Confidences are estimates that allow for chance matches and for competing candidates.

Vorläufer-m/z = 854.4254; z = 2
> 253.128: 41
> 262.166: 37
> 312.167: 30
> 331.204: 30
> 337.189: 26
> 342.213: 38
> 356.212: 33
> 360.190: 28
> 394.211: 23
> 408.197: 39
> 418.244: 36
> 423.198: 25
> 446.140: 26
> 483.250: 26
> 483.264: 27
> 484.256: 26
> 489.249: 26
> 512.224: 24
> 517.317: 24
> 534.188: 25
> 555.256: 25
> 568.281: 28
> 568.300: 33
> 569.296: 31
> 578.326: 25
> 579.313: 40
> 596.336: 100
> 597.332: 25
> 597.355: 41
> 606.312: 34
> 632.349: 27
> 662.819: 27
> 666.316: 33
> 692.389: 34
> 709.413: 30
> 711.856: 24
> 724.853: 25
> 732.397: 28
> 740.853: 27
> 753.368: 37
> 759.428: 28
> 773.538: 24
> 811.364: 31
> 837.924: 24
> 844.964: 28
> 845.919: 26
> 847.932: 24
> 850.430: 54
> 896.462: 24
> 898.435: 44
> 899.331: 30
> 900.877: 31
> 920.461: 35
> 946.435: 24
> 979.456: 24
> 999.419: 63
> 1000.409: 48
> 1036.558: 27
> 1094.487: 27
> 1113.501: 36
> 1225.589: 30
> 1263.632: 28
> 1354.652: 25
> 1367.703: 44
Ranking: no reliable match

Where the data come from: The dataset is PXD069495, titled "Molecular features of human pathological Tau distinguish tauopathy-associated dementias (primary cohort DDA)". Organism(s): Homo sapiens. Experimental condition: material: cerebral cortex; clinical group: Alzheimer disease; extract: sarkosyl-insoluble fraction. Digestion: trypsin. Mass spectrometer used: timsTOF Pro.